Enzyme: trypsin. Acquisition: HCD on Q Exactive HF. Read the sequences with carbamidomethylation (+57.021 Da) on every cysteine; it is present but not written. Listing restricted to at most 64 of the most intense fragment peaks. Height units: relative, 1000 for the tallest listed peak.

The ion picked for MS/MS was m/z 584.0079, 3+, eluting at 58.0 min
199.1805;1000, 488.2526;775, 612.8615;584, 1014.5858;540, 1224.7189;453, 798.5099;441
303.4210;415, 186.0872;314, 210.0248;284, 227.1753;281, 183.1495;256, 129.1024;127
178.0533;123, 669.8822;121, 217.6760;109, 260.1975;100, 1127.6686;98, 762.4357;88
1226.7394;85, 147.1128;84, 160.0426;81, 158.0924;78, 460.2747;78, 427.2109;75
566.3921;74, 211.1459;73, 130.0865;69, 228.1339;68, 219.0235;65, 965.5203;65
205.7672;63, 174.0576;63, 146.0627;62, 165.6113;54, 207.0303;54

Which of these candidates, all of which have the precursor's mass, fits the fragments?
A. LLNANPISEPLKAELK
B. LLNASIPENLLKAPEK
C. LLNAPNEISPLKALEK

Choose A, LLNANPISEPLKAELK. Count the b and y ions that match: 11 for A, 5 for B and 7 for C.

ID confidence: very strong
Interpreted peaks: 199.1805 (a2), 612.8615 (y11++), 1014.5858 (y9), 1224.7189 (y11), 798.5099 (y7), 186.0872 (internal-NA), 227.1753 (b2), 183.1495 (internal-PI-CO), 129.1024 (y1-H2O), 669.8822 (y12++), 260.1975 (y2), 1127.6686 (y10), 762.4357 (y14++), 147.1128 (y1), 158.0924 (internal-NA-CO), 460.2747 (y4), 211.1459 (internal-PI), 130.0865 (y1-NH3), 228.1339 (internal-LN)